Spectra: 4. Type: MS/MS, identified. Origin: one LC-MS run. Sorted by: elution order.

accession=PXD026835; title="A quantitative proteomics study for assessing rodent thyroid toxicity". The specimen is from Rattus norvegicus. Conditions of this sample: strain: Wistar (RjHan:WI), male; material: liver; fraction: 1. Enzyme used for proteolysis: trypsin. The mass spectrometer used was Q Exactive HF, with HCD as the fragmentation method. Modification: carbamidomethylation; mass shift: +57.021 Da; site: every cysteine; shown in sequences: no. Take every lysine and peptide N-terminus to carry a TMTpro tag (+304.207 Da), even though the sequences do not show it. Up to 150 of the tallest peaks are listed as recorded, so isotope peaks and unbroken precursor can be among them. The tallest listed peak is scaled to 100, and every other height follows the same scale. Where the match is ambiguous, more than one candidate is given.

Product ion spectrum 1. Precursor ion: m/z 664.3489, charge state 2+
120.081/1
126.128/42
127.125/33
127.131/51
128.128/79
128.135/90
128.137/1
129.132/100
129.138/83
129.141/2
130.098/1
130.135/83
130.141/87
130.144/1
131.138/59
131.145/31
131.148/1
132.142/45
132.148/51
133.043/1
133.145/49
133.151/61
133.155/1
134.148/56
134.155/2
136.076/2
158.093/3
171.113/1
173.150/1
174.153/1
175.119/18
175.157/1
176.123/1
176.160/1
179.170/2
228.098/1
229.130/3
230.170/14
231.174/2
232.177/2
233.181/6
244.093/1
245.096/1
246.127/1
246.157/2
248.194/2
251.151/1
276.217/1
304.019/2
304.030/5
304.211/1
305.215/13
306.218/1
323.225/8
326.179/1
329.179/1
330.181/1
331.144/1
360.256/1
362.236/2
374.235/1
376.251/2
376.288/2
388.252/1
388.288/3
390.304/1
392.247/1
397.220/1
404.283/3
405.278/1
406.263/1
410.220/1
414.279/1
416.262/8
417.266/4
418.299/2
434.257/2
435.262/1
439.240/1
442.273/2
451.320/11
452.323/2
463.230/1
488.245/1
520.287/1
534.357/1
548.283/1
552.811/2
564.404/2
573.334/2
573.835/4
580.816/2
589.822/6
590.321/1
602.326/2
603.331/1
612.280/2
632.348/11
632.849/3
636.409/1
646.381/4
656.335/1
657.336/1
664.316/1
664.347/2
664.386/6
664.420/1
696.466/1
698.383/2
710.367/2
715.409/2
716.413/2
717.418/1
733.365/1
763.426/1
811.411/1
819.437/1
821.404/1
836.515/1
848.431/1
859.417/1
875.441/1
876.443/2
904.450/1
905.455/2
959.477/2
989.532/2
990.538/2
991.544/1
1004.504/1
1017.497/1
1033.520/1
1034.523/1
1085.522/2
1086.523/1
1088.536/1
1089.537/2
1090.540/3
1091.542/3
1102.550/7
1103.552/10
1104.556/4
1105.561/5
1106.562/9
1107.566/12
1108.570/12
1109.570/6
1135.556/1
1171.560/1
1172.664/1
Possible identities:
1. M[+15.9949]CLGEGIAR isolated at M+1 | near certain
Matched intensity: 81%
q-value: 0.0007
From protein: Cytochrome P450 2B3 (Cyp2b3, P13107)
What each peak is: tag reporter (126.128); tag reporter (127.125); tag reporter (127.131); tag reporter (128.128); tag reporter (128.135); tag reporter (128.137); tag reporter (129.132); tag reporter (129.138); tag reporter (129.141); tag reporter (130.135); tag reporter (130.141); tag reporter (130.144); tag reporter (131.138); tag reporter (131.145); tag reporter (131.148); tag reporter (132.142); tag reporter (132.148); imm C(cam) (133.043); tag reporter (133.145); tag reporter (133.151); tag reporter (133.155); tag reporter (134.148); tag reporter (134.155); y1-NH3 (158.093); y1 (175.119); y1 13C (176.123); y2-NH3 (229.130); y2 (246.157); tag ion (305.215); tag ion 13C (306.218); y4 (416.262); y4 13C (417.266); b2-CH4SO (548.283); y6 (602.326); y6 13C (603.331); b2 (612.280); y7-NH3 (698.383); y7 (715.409); y7 13C (716.413); y7 13C2 (717.418); y8 (875.441); y8 13C (876.443); b6-CH4SO (904.450); b6-CH4SO 13C (905.455)

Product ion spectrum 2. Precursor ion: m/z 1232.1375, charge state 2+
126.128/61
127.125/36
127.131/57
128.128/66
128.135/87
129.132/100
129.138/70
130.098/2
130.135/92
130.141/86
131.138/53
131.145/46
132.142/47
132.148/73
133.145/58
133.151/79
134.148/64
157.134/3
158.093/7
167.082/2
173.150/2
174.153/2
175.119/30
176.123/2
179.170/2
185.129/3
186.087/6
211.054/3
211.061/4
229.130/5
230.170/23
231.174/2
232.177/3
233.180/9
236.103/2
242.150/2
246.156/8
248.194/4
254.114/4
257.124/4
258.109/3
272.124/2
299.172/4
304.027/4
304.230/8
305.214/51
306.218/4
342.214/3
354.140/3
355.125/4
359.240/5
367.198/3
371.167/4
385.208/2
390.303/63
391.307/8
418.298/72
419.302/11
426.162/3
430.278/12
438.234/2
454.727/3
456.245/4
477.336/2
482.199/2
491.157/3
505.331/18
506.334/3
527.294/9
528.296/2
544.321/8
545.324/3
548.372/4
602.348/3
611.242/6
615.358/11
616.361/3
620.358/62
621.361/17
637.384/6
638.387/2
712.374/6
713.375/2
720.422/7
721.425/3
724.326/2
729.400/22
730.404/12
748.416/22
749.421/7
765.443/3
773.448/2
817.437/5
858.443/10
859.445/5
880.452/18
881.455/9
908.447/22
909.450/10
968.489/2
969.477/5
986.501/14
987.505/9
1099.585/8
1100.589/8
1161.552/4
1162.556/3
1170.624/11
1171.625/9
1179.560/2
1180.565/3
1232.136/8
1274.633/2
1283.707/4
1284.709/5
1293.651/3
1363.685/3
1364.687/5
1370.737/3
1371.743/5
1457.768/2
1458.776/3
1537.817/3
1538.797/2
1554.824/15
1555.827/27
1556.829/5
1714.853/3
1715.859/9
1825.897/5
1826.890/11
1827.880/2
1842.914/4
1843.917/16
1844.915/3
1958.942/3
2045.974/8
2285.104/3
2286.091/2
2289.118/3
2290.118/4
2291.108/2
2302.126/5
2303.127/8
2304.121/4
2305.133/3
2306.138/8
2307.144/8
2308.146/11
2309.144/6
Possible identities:
1. ISDQCPSSLAIQENANALAR isolated at M+1 | near certain
Matched intensity: 90%
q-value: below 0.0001
From protein: Fructose-bisphosphate aldolase B (Aldob, P00884)
What each peak is: tag reporter (126.128); tag reporter (127.125); tag reporter (127.131); tag reporter (128.128); tag reporter (128.135); tag reporter (129.132); tag reporter (129.138); tag reporter (130.135); tag reporter (130.141); tag reporter (131.138); tag reporter (131.145); tag reporter (132.142); tag reporter (132.148); tag reporter (133.145); tag reporter (133.151); tag reporter (134.148); internal-LA-CO (157.134); y1-NH3 (158.093); y1 (175.119); y1 13C (176.123); internal-LA (185.129); internal-NA (186.087); y2-NH3 (229.130); internal-IQ (242.150); y2 (246.156); internal-PSS-H2O (254.114); internal-ANA (257.124); internal-QE (258.109); internal-PSS (272.124); internal-NAL (299.172); tag ion (305.214); tag ion 13C (306.218); y3-NH3 (342.214); y3 (359.240); internal-NANA (371.167); internal-PSSL (385.208); a1 (390.303); a1 13C (391.307); b1 (418.298); b1 13C (419.302); y4 (430.278); internal-PSSLA (456.245); a2 (477.336); internal-SDQC (491.157); b2 (505.331); b2 13C (506.334); y5-NH3 (527.294); y5-NH3 13C (528.296); y5 (544.321); y5 13C (545.324); b3-H2O (602.348); y6 (615.358); y6 13C (616.361); b3 (620.358); b3 13C (621.361); y7-NH3 (712.374); y7-NH3 13C (713.375); a4 (720.422); a4 13C (721.425); y7 (729.400); y7 13C (730.404); b4 (748.416); b4 13C (749.421); y8 (858.443); y8 13C (859.445); a5 (880.452); a5 13C (881.455); b5 (908.447); b5 13C (909.450); y9-H2O (968.489); y9-NH3 (969.477); y9 (986.501); y9 13C (987.505); y10 (1099.585); y10 13C (1100.589); b8-H2O (1161.552); b8-H2O 13C (1162.556); y11 (1170.624); y11 13C (1171.625); b8 (1179.560); b8 13C (1180.565); b9-H2O (1274.633); y12 (1283.707); y12 13C (1284.709); b10 (1363.685); b10 13C (1364.687); y13 (1370.737); y13 13C (1371.743); y14 (1457.768); y14 13C (1458.776); y15 (1554.824); y15 13C (1555.827); y15 13C2 (1556.829); y16 (1714.853); b13-H2O (1715.859); y17-NH3 (1825.897); y17-NH3 13C (1826.890); y17-NH3 13C2 (1827.880); y17 (1842.914); y17 13C (1843.917); y17 13C2 (1844.915)

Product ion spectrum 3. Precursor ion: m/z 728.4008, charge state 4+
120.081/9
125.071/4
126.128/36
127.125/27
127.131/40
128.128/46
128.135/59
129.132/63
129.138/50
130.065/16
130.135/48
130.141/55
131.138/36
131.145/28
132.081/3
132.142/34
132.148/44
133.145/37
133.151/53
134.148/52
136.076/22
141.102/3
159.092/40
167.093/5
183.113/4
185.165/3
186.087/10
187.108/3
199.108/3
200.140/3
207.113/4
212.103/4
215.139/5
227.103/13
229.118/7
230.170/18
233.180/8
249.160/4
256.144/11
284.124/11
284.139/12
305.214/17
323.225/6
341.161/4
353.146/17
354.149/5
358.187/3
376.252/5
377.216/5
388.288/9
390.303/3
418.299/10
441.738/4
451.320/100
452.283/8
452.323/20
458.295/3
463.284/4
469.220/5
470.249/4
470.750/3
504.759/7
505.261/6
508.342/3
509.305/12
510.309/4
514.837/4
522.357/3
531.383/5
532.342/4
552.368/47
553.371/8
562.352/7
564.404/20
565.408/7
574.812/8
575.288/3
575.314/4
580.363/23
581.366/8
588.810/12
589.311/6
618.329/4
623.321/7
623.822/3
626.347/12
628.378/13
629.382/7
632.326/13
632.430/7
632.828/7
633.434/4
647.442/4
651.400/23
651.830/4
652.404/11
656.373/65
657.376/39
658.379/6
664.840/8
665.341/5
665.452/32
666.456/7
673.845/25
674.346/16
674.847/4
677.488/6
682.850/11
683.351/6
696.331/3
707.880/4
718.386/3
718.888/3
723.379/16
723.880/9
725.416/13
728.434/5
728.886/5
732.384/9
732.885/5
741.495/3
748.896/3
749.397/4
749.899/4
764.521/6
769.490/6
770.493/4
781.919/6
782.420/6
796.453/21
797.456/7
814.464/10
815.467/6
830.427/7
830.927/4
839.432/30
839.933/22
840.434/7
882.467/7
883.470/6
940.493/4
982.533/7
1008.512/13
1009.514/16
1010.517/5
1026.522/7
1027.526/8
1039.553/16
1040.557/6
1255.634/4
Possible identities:
1. ASYVAWGHSTVVDPWGQVLTK isolated at M+1 | near certain
Matched intensity: 68%
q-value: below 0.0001
From protein: Omega-amidase NIT2 (Nit2, Q497B0)
What each peak is: tag reporter (126.128); tag reporter (127.125); tag reporter (127.131); tag reporter (128.128); tag reporter (128.135); tag reporter (129.132); tag reporter (129.138); tag reporter (130.135); tag reporter (130.141); tag reporter (131.138); tag reporter (131.145); tag reporter (132.142); tag reporter (132.148); tag reporter (133.145); tag reporter (133.151); tag reporter (134.148); imm Y (136.076); imm W (159.092); internal-GQ (186.087); internal-LT (215.139); internal-PW-CO (256.144); internal-PW (284.139); tag ion (305.214); internal-PWG (341.161); b1 (376.252); y1 (451.320); y1 13C (452.323); b2 (463.284); internal-PWGQ (469.220); y2 (552.368); y2 13C (553.371); b8²⁺ (588.810); b8²⁺ 13C (589.311); b9-H2O²⁺ (623.321); b9-H2O²⁺ 13C (623.822); b3 (626.347); b9²⁺ (632.326); b9²⁺ 13C (632.828); y3-H2O (647.442); y3 (665.452); y3 13C (666.456); b10-H2O²⁺ (673.845); b10-H2O²⁺ 13C (674.346); b10-H2O²⁺ 13C2 (674.847); b10²⁺ (682.850); b10²⁺ 13C (683.351); b11-H2O²⁺ (723.379); b11-H2O²⁺ 13C (723.880); b4 (725.416); b11²⁺ (732.384); b11²⁺ 13C (732.885); y4 (764.521); b12²⁺ (781.919); b12²⁺ 13C (782.420); b5 (796.453); b5 13C (797.456); b13-H2O²⁺ (830.427); b13-H2O²⁺ 13C (830.927); b13²⁺ (839.432); b13²⁺ 13C (839.933); b13²⁺ 13C2 (840.434); b6 (982.533); b16²⁺ (1009.514); b7 (1039.553); b7 13C (1040.557)

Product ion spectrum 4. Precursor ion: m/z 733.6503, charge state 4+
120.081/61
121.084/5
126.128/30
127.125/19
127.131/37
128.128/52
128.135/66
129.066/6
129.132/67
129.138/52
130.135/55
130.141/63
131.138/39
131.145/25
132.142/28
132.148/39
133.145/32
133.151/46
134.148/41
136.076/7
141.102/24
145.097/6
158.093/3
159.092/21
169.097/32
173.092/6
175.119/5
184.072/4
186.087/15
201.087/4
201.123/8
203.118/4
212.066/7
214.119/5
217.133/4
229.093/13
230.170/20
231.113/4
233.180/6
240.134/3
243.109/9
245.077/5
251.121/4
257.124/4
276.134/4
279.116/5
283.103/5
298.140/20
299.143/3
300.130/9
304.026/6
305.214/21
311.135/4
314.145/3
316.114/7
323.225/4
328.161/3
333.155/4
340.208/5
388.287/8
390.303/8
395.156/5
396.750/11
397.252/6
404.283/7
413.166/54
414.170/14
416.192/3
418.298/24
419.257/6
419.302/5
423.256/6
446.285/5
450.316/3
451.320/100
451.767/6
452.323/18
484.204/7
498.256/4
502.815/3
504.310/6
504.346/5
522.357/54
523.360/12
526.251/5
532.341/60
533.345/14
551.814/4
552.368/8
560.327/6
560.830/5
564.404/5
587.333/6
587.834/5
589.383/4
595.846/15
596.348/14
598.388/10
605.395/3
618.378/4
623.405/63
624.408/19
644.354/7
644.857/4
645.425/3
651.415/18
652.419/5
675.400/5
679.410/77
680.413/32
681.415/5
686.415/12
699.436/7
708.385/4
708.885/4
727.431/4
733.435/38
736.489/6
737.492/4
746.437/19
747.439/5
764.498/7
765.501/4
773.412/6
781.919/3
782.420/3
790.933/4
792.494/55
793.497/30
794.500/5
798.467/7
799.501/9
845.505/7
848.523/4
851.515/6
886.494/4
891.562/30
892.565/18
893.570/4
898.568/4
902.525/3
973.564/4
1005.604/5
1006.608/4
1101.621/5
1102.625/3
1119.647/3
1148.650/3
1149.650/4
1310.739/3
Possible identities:
1. INFLVNNAGGQFMAPAEDITAK isolated at M+2 | near certain
Matched intensity: 79%
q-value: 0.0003
From protein: Peroxisomal trans-2-enoyl-CoA reductase (Pecr, Q9WVK3)
What each peak is: imm F (120.081); imm F 13C (121.084); tag reporter (126.128); tag reporter (127.125); tag reporter (127.131); tag reporter (128.128); tag reporter (128.135); internal-AG (129.066); tag reporter (129.132); tag reporter (129.138); tag reporter (130.135); tag reporter (130.141); tag reporter (131.138); tag reporter (131.145); tag reporter (132.142); tag reporter (132.148); tag reporter (133.145); tag reporter (133.151); tag reporter (134.148); internal-AP-CO (141.102); internal-TA-CO (145.097); internal-NA-CO (158.093); internal-AP (169.097); internal-TA (173.092); internal-NA (186.087); internal-AE (201.087); internal-VN (214.119); internal-NN (229.093); internal-APA (240.134); internal-NAG (243.109); internal-ED (245.077); internal-FM-CO (251.121); internal-QF (276.134); internal-FM (279.116); internal-PAE (298.140); internal-PAE 13C (299.143); internal-NNA (300.130); tag ion (305.214); internal-AGGQ (314.145); internal-AED (316.114); internal-VNN (328.161); internal-GQF (333.155); a1 (390.303); internal-PAED (413.166); internal-PAED 13C (414.170); b1 (418.298); b1 13C (419.302); y1 (451.320); y1 13C (452.323); a2 (504.346); y2 (522.357); y2 13C (523.360); internal-PAEDI (526.251); b2 (532.341); b2 13C (533.345); y3-H2O (605.395); y3 (623.405); y3 13C (624.408); a3 (651.415); a3 13C (652.419); b3 (679.410); b3 13C (680.413); b3 13C2 (681.415); y4 (736.489); y4 13C (737.492); a4 (764.498); a4 13C (765.501); b4 (792.494); b4 13C (793.497); b4 13C2 (794.500); y5 (851.515); b5 (891.562); b5 13C (892.565); b5 13C2 (893.570); b6 (1005.604); b6 13C (1006.608); b7 (1119.647); y8 (1148.650); y8 13C (1149.650)